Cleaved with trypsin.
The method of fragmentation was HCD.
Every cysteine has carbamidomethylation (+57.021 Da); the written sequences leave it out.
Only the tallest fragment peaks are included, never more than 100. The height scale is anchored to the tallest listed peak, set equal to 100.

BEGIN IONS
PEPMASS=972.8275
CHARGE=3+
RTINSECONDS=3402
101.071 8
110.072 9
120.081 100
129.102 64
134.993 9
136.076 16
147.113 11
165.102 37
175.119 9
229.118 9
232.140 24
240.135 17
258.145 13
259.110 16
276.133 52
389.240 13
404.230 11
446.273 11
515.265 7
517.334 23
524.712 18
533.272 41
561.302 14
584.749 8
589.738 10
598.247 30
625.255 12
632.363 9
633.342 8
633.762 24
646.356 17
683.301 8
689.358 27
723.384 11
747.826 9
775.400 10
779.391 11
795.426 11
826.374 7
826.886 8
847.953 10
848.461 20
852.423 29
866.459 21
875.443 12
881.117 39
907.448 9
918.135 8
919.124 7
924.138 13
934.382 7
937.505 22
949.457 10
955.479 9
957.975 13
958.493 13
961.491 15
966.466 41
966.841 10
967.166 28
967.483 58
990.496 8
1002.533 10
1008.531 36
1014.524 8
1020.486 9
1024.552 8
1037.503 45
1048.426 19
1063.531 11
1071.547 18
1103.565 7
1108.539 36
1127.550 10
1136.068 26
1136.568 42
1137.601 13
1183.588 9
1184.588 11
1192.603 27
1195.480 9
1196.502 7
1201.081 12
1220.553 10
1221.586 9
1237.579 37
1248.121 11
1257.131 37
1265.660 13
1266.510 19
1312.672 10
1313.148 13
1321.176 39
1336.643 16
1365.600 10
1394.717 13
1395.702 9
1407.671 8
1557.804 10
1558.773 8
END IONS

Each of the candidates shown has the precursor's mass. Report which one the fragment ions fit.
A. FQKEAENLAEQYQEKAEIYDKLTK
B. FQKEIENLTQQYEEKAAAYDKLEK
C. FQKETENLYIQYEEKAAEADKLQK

Answer: B

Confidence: 99%
Annotation: {"101.071": "immonium Q", "120.081": "immonium F", "129.102": "y1-H2O", "136.076": "immonium Y", "147.113": "y1", "258.145": "y2-H2O", "259.110": "b2-NH3", "276.133": "b2", "389.240": "y3", "404.230": "b3", "515.265": "b4-H2O", "517.334": "y4", "533.272": "b4", "632.363": "y5", "633.342": "y11(2+)", "646.356": "b5", "689.358": "y12-NH3(2+)", "775.400": "b6", "779.391": "y13(2+)", "795.426": "y6", "848.461": "y7-H2O", "866.459": "y7", "881.117": "y22(3+)", "907.448": "y15(2+)", "937.505": "y8", "949.457": "y16-NH3(2+)", "957.975": "y16(2+)", "966.841": "prec-H2O(3+)", "967.166": "prec-NH3(3+)", "990.496": "b16(2+)", "1002.533": "b8", "1008.531": "y9", "1014.524": "y17(2+)", "1071.547": "y18(2+)", "1103.565": "b9", "1127.550": "y19-NH3(2+)", "1136.068": "y19(2+)", "1136.568": "y19(2+) 13C", "1183.588": "y20-H2O(2+)", "1192.603": "y20(2+)", "1248.121": "y21-H2O(2+)", "1257.131": "y21(2+)", "1265.660": "y11", "1312.672": "b22-NH3(2+)", "1321.176": "b22(2+)", "1394.717": "y12", "1557.804": "y13"}